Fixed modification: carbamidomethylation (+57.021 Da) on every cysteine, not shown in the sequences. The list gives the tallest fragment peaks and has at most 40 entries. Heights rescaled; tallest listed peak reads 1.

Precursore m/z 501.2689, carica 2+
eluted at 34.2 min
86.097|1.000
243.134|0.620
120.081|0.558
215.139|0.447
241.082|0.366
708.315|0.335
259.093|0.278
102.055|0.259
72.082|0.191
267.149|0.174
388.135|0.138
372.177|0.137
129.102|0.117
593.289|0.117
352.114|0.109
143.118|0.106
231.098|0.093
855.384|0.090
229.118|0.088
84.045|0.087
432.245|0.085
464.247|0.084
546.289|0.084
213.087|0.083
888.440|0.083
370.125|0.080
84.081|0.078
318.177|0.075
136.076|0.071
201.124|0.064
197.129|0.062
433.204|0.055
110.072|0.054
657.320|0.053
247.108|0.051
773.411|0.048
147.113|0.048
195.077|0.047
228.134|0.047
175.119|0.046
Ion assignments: 147.113 -> y1 +K, 318.177 -> y3 +GN, 433.204 -> y4 +D, 546.289 -> y5 +L, 773.411 -> y7 +VQ, 888.440 -> y8 +D, 229.118 -> b2 +ID, 129.102 -> y1-H2O, 657.320 -> y6-NH3, 201.124 -> a2, 72.082 -> imm. V, 84.045 -> imm. Q-NH3, 84.081 -> imm. K-NH3, 86.097 -> imm. L/I
Assignment: IDVQLDGNK
Reliability: very high
PTMs: none
Calculated mass: 1000.5189 Da
Share of listed intensity explained: 31%
Bond coverage: 6 of 8
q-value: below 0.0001
Probably mixed in: FFDETSTR (2+, m/z 501.73): 175.119 -> y1, 464.247 -> y4, 593.289 -> y5, 708.315 -> y6, 855.384 -> y7

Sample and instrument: Sample conditions: organism: Treponema phagedenis; material: cell pellet. The proteins were cleaved with trypsin. Instrument for these spectra: Q Exactive.